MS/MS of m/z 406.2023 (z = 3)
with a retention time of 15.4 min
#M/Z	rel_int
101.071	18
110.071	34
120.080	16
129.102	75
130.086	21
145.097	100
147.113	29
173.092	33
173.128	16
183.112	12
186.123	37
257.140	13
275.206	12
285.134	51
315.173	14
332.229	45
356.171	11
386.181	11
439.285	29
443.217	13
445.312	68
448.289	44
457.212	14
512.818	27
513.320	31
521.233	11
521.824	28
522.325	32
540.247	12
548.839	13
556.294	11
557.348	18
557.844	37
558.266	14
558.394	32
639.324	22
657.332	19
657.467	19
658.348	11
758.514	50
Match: QVTTCQLHMR (60%)
Assigned peaks: imm(H) = 110.071, a1 = 101.071, y3 = 443.217, y4 = 556.294
Looks chimeric with: TAFHTVILGKK [z=3] - y1 = 147.113, b2 = 173.092, y2 = 275.206, y3 = 332.229, y4 = 445.312, b5 = 558.266, y5 = 558.394, b6 = 657.332, y6 = 657.467, y7 = 758.514

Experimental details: Source species: Akkermansia muciniphila ATCC BAA-835. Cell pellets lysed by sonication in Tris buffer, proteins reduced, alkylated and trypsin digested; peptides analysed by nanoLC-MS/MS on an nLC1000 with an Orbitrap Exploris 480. Sample conditions: strain: MucT (ATCC BAA-835); material: cells; medium: basal medium; treatment: vehicle control; time: 21 h. Protease: trypsin. Acquisition details: instrument Orbitrap Exploris 480, fragmentation HCD.